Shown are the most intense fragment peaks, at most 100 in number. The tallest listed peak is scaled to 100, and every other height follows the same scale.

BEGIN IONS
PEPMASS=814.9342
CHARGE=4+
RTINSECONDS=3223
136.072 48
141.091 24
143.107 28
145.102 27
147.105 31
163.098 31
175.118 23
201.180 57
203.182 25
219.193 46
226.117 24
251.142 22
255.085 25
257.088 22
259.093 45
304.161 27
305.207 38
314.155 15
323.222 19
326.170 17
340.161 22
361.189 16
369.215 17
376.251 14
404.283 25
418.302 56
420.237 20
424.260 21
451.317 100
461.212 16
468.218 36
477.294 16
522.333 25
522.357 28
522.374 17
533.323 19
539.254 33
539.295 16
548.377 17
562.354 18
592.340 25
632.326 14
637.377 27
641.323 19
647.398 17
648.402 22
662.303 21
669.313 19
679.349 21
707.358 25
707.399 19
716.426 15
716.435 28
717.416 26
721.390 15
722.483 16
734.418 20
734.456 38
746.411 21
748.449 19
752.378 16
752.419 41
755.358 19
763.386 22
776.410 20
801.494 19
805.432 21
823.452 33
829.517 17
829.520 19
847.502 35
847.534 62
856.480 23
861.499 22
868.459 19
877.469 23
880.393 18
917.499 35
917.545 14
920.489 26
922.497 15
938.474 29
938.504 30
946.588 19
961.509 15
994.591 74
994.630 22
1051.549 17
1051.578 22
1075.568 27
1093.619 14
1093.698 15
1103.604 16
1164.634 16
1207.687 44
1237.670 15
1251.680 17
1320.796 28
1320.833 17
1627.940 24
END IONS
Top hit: [iTRAQ8plex]-ITGASLFVNLPQNQAFSLIDAN[Deamidated]DAK[iTRAQ8plex] (confidence 99%)
Mods: an iTRAQ 8-plex tag on the N-terminus, deamidation on N22 and an iTRAQ 8-plex tag on K25
Chemical formula: C132[13C]14H234N36[15N]2O45
Precursor mass error: -16.1 ppm
Share of listed intensity explained: 31%
Cleavages seen: 16 of 24
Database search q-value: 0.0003
Neutral mass: 3255.708 Da
Order not shown by the fragments: T2-A4, S5-L6, V8-N9, Q12-F16
Identified fragments:
m/z 340.161: internal PQN
m/z 361.189: internal FVN
m/z 418.302: b1
m/z 424.260: internal VNLP
m/z 451.317: y1
m/z 461.212: internal NQAF
m/z 468.218: internal PQNQ
m/z 522.357: y2
m/z 548.377: a3
m/z 637.377: y3
m/z 647.398: b4
m/z 716.426: b5-H2O
m/z 752.419: y4
m/z 805.432: y5-H2O
m/z 823.452: y5
m/z 829.517: b6-H2O
m/z 847.534: b6
m/z 920.489: y14 2+
m/z 938.474: y6
m/z 994.591: b7
m/z 1051.549: y7
m/z 1164.634: y8
m/z 1207.687: b9
m/z 1251.680: y9
m/z 1320.796: b10

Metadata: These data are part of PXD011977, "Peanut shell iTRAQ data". Organism: Arachis hypogaea. Sample details: run type: fraction series; material: shell; extract: high-pH reversed-phase peptide fraction; itraq channels: mixed treatment conditions. Proteins were cut into peptides with trypsin. Analysis was carried out on TripleTOF 5600.